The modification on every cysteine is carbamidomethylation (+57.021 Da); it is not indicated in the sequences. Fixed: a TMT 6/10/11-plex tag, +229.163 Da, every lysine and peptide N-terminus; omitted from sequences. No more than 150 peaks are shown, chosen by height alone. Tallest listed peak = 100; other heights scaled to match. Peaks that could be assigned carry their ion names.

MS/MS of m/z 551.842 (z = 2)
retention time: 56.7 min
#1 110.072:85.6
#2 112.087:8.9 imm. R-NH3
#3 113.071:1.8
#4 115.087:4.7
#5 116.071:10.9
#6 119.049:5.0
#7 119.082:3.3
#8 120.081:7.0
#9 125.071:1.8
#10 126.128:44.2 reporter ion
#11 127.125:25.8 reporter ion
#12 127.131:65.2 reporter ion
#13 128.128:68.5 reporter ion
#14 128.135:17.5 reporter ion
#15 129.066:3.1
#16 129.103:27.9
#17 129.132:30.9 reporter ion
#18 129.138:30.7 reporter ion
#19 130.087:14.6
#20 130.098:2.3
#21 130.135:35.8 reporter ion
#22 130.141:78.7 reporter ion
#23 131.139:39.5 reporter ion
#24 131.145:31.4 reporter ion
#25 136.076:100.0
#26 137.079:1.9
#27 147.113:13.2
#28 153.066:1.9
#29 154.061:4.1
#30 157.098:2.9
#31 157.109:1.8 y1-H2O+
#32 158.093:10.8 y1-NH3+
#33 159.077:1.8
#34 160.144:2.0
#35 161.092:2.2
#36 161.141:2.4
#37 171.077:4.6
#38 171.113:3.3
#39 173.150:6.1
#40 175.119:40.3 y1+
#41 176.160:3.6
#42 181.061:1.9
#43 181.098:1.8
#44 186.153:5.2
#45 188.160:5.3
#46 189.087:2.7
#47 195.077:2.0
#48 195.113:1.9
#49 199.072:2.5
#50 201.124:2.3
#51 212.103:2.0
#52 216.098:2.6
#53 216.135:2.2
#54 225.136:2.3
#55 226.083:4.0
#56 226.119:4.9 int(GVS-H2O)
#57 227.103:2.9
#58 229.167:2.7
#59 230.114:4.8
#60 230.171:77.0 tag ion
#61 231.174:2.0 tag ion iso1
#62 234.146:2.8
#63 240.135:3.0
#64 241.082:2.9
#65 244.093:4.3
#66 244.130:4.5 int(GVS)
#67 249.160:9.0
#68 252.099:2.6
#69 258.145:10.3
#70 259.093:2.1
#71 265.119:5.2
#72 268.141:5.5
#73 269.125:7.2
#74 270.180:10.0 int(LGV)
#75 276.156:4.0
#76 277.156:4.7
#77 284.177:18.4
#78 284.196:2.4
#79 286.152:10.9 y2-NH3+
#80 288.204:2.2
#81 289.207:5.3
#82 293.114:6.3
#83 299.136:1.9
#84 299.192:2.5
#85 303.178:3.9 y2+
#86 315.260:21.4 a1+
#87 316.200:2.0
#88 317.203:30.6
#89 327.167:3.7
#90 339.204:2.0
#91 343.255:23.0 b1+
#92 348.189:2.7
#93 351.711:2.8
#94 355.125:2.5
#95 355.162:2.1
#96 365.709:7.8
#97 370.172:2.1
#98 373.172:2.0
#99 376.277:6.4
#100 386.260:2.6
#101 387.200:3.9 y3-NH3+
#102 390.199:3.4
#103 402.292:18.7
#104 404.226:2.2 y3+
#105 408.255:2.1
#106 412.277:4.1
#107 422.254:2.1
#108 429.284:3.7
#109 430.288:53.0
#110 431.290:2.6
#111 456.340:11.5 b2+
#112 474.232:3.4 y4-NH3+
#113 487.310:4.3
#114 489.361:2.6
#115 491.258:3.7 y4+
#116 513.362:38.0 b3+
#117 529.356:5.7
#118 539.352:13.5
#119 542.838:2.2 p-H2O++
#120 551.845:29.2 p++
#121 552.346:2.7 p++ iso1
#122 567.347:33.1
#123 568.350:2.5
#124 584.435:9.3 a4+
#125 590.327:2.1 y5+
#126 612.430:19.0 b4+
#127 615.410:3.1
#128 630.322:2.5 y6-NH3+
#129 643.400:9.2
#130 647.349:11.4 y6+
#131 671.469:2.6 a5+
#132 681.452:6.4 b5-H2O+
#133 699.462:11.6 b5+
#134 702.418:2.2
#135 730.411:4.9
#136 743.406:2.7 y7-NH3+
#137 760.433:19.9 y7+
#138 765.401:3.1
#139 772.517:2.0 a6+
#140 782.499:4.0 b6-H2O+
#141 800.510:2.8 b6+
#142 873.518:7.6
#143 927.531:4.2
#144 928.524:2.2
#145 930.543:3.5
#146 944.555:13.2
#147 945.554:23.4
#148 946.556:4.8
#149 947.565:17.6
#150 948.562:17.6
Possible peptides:
* ILGVSTQR [almost certain]
Modified residues: only the fixed ones | Monoisotopic mass: 1101.6709 Da | Intensity explained: 52% | Neutral mass: 1101.669 Da | Order not shown by the fragments: none

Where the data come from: Sample organism: Drosophila melanogaster. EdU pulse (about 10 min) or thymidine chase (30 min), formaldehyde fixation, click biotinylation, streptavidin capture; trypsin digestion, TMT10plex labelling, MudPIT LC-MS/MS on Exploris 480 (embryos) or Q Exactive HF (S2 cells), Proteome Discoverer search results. The sample: extract: iPOND streptavidin pull-down of EdU-labelled nascent chromatin; multiplexed conditions: EdU pulse and thymidine chase replicates. Digested with trypsin. Method used for fragmentation: HCD.